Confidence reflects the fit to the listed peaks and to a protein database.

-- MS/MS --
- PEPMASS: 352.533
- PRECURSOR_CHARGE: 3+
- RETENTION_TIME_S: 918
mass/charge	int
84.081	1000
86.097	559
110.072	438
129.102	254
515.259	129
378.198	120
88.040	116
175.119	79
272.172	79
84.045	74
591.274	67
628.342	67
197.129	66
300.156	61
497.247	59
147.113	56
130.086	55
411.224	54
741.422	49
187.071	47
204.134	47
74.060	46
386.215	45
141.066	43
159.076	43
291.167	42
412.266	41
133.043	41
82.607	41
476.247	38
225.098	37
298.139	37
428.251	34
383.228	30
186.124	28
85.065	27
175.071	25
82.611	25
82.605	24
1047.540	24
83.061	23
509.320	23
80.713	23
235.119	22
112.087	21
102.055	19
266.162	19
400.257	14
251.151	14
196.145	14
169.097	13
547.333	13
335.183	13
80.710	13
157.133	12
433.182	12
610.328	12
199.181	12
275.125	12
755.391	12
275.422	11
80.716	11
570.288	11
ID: KGEIIHSSGK (secure)
Formula: C45H78N14O15; Calculated mass: 1054.5771 Da; Cleavages seen: 8 of 9; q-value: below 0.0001
Peak identities:
mz,ion
84.081,Imm-K-NH3
86.097,Imm-L/I
110.072,Imm-H
129.102,y1-H2O
515.259,y5
378.198,y4
84.045,Imm-E-H2O
628.342,y6
300.156,int. GEI
497.247,y5-H2O
147.113,y1
130.086,y1-NH3
411.224,b4-NH3
741.422,y7
187.071,int. GE
204.134,y2
74.060,y1++
159.076,int. GE-CO
291.167,y3
225.098,int. HS
298.139,b3-NH3
428.251,b4
186.124,b2
175.071,int. SS
102.055,Imm-E
400.257,a4
251.151,int. IH
169.097,b2-NH3
610.328,y6-H2O

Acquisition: The material is from Schistosoma mansoni. The sample: material: esophageal fragment; time: adult, 45 days after mouse infection. Proteins were cut into peptides with trypsin.